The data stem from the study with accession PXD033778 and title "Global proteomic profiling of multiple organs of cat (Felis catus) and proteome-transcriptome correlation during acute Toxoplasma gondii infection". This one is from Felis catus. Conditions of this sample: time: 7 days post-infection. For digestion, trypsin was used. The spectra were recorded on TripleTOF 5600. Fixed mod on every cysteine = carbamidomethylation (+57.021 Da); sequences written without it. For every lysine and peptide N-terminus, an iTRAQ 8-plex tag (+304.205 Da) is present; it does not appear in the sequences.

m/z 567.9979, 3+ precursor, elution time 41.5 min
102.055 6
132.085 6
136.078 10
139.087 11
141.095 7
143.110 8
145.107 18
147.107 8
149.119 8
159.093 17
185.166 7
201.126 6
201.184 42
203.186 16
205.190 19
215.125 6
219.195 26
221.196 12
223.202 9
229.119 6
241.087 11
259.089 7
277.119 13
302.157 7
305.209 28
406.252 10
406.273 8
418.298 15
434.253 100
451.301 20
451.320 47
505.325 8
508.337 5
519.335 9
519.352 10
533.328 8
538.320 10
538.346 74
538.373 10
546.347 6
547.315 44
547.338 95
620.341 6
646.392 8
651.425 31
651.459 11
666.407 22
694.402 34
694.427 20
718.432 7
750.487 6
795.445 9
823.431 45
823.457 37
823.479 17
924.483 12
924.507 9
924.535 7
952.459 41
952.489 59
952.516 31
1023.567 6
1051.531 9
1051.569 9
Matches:
1) ELFEEVISK [0.99]
Calculated mass: 1700.9810 Da | Error: -5.4 ppm | Cleavages seen: 8 of 8 | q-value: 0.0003 | Protein match: Ubiquitin conjugation factor E4 (UBE4B, A0ABI8A9F8) | Protein's organism: Felis catus | Precursor neutral mass: 1700.972 Da
Peak annotations:
102.055 6 immonium E
132.085 6 ?
136.078 10 ?
139.087 11 ?
141.095 7 ?
143.110 8 ?
145.107 18 ?
147.107 8 ?
149.119 8 ?
159.093 17 ?
185.166 7 ?
201.126 6 ?
201.184 42 ?
203.186 16 ?
205.190 19 ?
215.125 6 ?
219.195 26 ?
221.196 12 ?
223.202 9 ?
229.119 6 int EV
241.087 11 ?
259.089 7 ?
277.119 13 int FE
302.157 7 ?
305.209 28 tag ion
406.252 10 ?
406.273 8 ?
418.298 15 ?
434.253 100 b1
451.301 20 ?
451.320 47 y1
505.325 8 ?
508.337 5 ?
519.335 9 ?
519.352 10 a2
533.328 8 ?
538.320 10 ?
538.346 74 y2
538.373 10 ?
546.347 6 ?
547.315 44 ?
547.338 95 b2
620.341 6 ?
646.392 8 ?
651.425 31 y3
651.459 11 ?
666.407 22 a3
694.402 34 b3
694.427 20 ?
718.432 7 ?
750.487 6 ?
795.445 9 ?
823.431 45 ?
823.457 37 b4
823.479 17 ?
924.483 12 ?
924.507 9 ?
924.535 7 ?
952.459 41 ?
952.489 59 b5
952.516 31 ?
1023.567 6 a6
1051.531 9 ?
1051.569 9 b6